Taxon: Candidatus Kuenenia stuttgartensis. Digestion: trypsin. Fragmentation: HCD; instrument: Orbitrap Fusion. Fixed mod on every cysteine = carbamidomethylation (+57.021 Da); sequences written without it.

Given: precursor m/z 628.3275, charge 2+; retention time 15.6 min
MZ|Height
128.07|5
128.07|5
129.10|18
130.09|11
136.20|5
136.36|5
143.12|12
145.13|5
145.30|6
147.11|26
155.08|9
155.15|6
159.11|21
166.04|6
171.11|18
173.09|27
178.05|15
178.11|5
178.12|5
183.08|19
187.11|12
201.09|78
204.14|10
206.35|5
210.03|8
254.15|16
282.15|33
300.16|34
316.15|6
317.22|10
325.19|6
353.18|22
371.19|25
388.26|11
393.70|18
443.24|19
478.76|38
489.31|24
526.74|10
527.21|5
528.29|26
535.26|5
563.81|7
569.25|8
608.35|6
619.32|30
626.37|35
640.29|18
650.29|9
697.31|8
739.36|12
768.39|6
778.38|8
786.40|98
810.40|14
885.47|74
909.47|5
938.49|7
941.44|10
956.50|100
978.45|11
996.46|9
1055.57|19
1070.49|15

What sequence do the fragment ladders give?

The precursor is at m/z 628.3275, its charge is 2+, and its neutral mass is 1254.640 Da.

From the C-terminus, the y series, with water plus one proton (19.018) as its origin:
y1 147.11: +128.09 = K
y3 317.22: +170.11 = a gap consistent with A + V, or G + L/I
y4 388.26: +71.04 = A
y5 489.31: +101.05 = T
y6 626.37: +137.06 = H
y7 786.40: +160.03 = C(+57.02)
y8 885.47: +99.07 = V
y9 956.50: +71.03 = A
y10 1055.57: +99.07 = V
End of the y ladder to MH+: 200.08 = a gap consistent with A + E

Reading the b ions from the N-terminus, with a proton (1.007) as the start:
b2 201.09: +200.08 = a gap consistent with A + E
b3 300.16: +99.07 = V
b4 371.19: +71.03 = A
b 996.46: +625.27 = an unassigned stretch
Going from the last b ion to the whole peptide (MH+ minus water): 241.18 = a gap consistent with K + L/I

b 996.46 plus y 317.22 differs from the neutral mass plus two protons by 57.03 = G
b 996.46 plus y 147.11 differs from the neutral mass plus two protons by 113.08 = L/I

From these steps alone: [200.08]VAVCHTAGLK. Leu and Ile weigh the same, so both are written L.

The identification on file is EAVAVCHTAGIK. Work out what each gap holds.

- EA: calculated 200.080, observed 200.08
Its calculated mass is 1254.639 Da, and the precursor gives 1254.640.

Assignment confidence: 99%
Explained peaks: 956.50 is y9 | 786.40 is y7 | 201.09 is b2 | 885.47 is y8 | 478.76 is y9²⁺ | 626.37 is y6 | 300.16 is b3 | 282.15 is b3-H2O | 619.32 is parent-H2O²⁺ | 173.09 is a2 | 147.11 is y1 | 528.29 is y10²⁺ | 371.19 is b4 | 489.31 is y5 | 353.18 is b4-H2O | 1055.57 is y10 | 443.24 is y8²⁺ | 183.08 is b2-H2O | 393.70 is y7²⁺ | 129.10 is y1-H2O | 171.11 is int(AV) | 143.12 is int(AV-CO) | 388.26 is y4 | 978.45 is b10-H2O | 130.09 is y1-NH3 | 317.22 is y3 | 996.46 is b10 | 563.81 is y11²⁺ | 938.49 is y9-H2O | 608.35 is y6-H2O | 768.39 is y7-H2O